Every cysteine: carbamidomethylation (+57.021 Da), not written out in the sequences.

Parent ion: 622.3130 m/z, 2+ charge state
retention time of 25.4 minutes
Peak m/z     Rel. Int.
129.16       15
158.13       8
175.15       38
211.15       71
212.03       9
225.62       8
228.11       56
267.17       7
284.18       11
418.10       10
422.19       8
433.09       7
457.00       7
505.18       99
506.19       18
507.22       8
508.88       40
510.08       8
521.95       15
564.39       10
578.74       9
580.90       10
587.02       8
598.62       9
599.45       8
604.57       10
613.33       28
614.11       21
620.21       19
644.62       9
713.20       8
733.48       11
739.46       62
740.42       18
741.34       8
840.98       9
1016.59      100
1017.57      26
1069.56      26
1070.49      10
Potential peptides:
  ARPWIDSGGER (99%)
Molecular formula: C53H82N18O17 | Error: +0.7 ppm | Matched intensity: 75% | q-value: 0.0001 | Measured neutral mass: 1242.611 Da
Peak annotations: 175.15 is y1 +R; 418.10 is y4 +GGE; 505.18 is y5 +S; 620.21 is y6 +D; 733.48 is y7 +I; 1016.59 is y9 +PW; 508.88 is y9++; 587.02 is y10++ +R; 228.11 is b2 +AR; 739.46 is b6; 1069.56 is b10; 158.13 is y1-NH3; 211.15 is b2-NH3; 613.33 is precursor-H2O++; 506.19 is y5 M+1; 740.42 is b6 M+1; 1017.57 is y9 M+1; 1070.49 is b10 M+1

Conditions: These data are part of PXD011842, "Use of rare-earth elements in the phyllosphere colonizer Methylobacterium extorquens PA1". Taxon: Methylorubrum extorquens PA1. Sample details: strain: PA1; material: bacterial cells; setting: in planta (Arabidopsis thaliana phyllosphere). Digestion: trypsin. Note that the data were acquired on Orbitrap Fusion with HCD fragmentation. Low-resolution MS/MS; allow 0.5 m/z on fragment masses.